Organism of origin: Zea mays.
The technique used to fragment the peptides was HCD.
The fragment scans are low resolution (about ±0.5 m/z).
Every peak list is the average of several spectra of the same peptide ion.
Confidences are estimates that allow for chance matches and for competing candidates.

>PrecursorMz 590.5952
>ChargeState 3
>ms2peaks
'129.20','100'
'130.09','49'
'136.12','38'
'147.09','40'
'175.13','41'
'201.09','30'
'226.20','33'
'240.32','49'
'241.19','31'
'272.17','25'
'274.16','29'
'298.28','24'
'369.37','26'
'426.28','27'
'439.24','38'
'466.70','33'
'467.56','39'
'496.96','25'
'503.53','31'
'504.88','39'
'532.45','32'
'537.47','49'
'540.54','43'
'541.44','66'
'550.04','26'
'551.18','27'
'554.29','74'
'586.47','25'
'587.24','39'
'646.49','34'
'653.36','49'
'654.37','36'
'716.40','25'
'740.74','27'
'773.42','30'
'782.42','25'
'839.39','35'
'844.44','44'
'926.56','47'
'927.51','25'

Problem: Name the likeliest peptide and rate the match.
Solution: KAEEEEGASGEVDYEK
Posterior probability: 99%

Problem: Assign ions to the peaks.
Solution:
136.12: imm. Y
147.09: y1
439.24: y3
466.70: b9²⁺
554.29: y4
587.24: b5
653.36: y5
716.40: b6
773.42: b7
782.42: y6
839.39: y7
844.44: b8
926.56: y8
927.51: y8 iso1

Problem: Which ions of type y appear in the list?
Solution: y1, y3, y4, y5, y6, y7 and y8.

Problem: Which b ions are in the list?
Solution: b5, b6, b7, b8 and b9.